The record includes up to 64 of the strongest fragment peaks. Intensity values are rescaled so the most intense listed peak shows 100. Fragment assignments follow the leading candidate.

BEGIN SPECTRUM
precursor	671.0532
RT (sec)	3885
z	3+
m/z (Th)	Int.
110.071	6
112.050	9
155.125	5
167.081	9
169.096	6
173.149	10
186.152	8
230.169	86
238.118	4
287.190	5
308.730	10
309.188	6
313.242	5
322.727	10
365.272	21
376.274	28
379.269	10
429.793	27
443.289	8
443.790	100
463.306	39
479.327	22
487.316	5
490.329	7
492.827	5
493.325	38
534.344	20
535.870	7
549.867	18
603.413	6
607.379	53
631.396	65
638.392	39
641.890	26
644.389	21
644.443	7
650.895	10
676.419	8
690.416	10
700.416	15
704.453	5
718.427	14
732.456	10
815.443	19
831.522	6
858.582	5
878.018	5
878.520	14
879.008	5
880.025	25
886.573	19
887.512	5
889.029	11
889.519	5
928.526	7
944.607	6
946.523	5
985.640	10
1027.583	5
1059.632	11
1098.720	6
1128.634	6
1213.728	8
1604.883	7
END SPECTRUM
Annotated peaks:
m/z 169.096: internal-PA
m/z 230.169: intact tag
m/z 287.190: b1
m/z 322.727: b2++
m/z 376.274: y1
m/z 379.269: b3++
m/z 443.790: b4++
m/z 463.306: y2
m/z 493.325: b5++
m/z 534.344: y3
m/z 549.867: b6++
m/z 607.379: b7++
m/z 631.396: y4
m/z 638.392: precursor-H3PO4+++
m/z 641.890: b8-H3PO4++
m/z 644.443: b2
m/z 690.416: b9-H3PO4++
m/z 700.416: y5-H3PO4
m/z 815.443: y6-H3PO4
m/z 858.582: a4
m/z 886.573: b4
m/z 928.526: y7-H3PO4
m/z 985.640: b5
m/z 1098.720: b6
Candidate sequences:
- [+229.1629]-GK[+229.1629]IEVLDS[+79.9663]PASK[+229.1629] [high, 99%]
Chemical formula: C78[13C]12H155N17[15N]3O28P
Theoretical neutral mass: 2010.1371 Da
Matched intensity: 63%
Protein match: NOP protein chaperone 1 (NOPCHAP1, Q8N5I9)
Precursor neutral mass: 2010.138 Da

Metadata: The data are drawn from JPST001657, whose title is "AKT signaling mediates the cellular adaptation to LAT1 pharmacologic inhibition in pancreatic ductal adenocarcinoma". The sample was taken from Homo sapiens. Protein digestion was performed with trypsin. Spectrometer: Q Exactive.